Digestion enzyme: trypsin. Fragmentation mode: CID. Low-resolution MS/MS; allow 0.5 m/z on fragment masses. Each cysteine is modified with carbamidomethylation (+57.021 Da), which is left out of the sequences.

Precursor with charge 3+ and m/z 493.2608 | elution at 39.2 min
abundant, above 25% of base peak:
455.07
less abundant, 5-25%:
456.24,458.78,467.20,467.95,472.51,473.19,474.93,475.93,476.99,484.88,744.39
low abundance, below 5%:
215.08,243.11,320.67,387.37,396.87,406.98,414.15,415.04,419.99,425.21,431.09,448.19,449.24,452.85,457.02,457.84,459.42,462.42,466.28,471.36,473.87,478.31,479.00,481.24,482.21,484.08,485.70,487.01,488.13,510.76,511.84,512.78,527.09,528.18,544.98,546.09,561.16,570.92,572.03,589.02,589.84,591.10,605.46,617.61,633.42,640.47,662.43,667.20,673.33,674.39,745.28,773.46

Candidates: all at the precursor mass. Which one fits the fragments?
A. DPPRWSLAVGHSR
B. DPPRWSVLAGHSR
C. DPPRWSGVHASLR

It's B: DPPRWSVLAGHSR.

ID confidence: firm
Marked peaks: y12+++ 455.07, b8-H2O++ 467.20, y11++ 633.42, b9++ 511.84